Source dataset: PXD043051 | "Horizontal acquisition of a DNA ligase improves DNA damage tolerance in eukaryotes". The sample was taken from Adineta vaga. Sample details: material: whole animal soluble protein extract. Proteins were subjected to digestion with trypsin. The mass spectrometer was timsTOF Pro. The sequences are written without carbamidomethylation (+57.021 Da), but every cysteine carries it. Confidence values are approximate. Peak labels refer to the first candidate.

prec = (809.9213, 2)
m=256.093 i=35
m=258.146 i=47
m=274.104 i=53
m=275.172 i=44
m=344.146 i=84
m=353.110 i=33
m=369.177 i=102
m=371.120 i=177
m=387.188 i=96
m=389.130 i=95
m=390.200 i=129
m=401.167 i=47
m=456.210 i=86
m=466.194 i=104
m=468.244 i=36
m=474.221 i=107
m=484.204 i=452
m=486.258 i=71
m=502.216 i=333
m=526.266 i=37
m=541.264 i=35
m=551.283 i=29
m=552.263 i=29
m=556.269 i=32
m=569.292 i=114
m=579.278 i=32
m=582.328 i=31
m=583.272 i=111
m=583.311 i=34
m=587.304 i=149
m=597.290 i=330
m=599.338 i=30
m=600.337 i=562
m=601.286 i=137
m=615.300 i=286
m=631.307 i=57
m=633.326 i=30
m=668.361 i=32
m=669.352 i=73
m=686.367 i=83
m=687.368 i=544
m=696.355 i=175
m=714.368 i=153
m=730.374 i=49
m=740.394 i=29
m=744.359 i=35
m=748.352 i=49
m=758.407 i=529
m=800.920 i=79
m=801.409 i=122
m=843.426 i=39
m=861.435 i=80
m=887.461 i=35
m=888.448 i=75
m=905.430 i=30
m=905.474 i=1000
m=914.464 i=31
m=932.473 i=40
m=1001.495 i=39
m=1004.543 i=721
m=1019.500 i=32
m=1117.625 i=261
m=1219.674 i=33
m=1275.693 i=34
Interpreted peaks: nothing assigned
First choice: no confident match
Observed mass: 1617.828 Da